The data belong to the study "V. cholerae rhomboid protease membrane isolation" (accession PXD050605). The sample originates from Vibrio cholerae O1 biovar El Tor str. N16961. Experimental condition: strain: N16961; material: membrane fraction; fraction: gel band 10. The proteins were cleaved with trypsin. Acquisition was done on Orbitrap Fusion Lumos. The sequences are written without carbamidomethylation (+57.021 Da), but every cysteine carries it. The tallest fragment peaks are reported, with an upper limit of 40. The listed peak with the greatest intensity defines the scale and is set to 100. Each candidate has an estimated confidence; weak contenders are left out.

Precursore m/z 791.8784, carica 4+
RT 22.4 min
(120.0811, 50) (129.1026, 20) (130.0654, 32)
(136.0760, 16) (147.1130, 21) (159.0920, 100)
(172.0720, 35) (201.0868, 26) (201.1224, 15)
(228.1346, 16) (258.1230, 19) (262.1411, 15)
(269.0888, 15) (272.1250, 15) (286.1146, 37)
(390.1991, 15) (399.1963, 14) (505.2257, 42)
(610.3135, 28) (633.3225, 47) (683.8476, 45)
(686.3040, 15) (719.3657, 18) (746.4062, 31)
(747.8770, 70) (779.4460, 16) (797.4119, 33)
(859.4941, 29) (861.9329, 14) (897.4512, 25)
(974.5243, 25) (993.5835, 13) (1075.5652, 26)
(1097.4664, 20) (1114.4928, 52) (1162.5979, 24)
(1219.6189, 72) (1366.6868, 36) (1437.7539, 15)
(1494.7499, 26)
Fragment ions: 120.08 (imm F), 129.10 (y_1-18), 136.08 (imm Y), 147.11 (y_1), 159.09 (imm W), 172.07 (b_2), 201.09 (int. AE), 228.13 (int. NI), 258.12 (a_3), 262.14 (y_2), 269.09 (b_3-17), 272.13 (int. AAE), 286.11 (b_3), 390.20 (y_3), 399.20 (b_4), 505.23 (y_4), 610.31 (y_11^2+), 633.32 (y_5), 683.85 (y_12^2+), 686.30 (b_12^2+), 719.37 (y_13^2+), 746.41 (y_6), 747.88 (y_14^2+), 797.41 (y_15^2+), 859.49 (y_7), 861.93 (y_16^2+), 897.45 (y_17^2+), 974.52 (y_8), 1075.57 (y_9), 1097.47 (b_10-17), 1114.49 (b_10), 1162.60 (y_10), 1219.62 (y_11), 1366.69 (y_12), 1494.75 (y_14)
Matches:
#1 NGNIYTHEGQWAAEVGAFGSTDLLKDQDK	99%
Modified residues: none; Formula: C138H206N38O48; Calculated monoisotopic mass: 3163.4847 Da; Mass error: -0.1 ppm; Explained intensity: 92%; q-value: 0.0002; Source protein: Outer membrane protein OmpV (ompV, P06111); Position in protein: 26-54; Order not fixed by the main ion series: N1-G2, Y5-Q10, W11-A12